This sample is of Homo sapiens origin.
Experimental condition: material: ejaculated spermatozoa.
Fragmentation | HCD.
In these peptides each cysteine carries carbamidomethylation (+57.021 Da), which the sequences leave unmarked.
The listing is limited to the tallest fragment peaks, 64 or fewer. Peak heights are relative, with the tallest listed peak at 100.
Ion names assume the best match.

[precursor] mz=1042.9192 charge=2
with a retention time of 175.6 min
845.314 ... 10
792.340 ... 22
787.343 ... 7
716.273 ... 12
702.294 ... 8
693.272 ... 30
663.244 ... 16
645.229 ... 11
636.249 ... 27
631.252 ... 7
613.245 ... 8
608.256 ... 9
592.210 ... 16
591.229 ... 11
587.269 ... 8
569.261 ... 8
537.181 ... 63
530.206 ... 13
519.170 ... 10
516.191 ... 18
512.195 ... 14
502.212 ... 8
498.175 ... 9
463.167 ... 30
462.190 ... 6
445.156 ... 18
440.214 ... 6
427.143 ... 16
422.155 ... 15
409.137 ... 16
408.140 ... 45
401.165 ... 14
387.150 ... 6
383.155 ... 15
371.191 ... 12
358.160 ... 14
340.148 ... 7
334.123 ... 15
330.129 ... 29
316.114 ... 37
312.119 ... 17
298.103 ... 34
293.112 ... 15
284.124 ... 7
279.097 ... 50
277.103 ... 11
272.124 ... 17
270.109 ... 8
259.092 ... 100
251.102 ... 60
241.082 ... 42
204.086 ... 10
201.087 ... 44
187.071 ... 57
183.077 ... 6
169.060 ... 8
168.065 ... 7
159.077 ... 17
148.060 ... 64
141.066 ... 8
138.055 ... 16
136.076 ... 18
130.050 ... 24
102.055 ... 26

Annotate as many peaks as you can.
y1 +E (148.06), y2 +E (277.10), y3 +G (334.12), y4 +E (463.17), y5 +E (592.21), y6 +A (663.24), b2 +DY (279.10), b3 +E (408.14), b4 +E (537.18), b5 +V (636.25), b6 +G (693.27), b7 +V (792.34), y1-H2O (130.05), y2-H2O (259.09), y3-H2O (316.11), y4-H2O (445.16), y6-H2O (645.23), y8-H2O (845.31), b4-H2O (519.17), a2 (251.10), a5 (608.26), internal-EG-CO (159.08), internal-EG-H2O (169.06), internal-EA-H2O (183.08), internal-EG (187.07), internal-EA (201.09), internal-GVD (272.12), internal-YE (293.11), internal-EAE-H2O (312.12), internal-EAE (330.13), internal-EEV-H2O (340.15), internal-EEV (358.16), internal-VGVD (371.19), internal-AEEG (387.15), internal-EAEA (401.17), internal-YEE (422.16), immonium E (102.06), immonium Y (136.08)

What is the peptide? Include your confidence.
DYEEVGVDSVEAEAEEGEE - near certain, 99%

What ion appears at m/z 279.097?
The ion observed at m/z 279.097 is b2. It represents the first 2 residues (DY), charge 1+.

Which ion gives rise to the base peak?
The ion observed at m/z 259.092 is y2-H2O. It represents the last 2 residues (EE), charge 1+ after loss of water.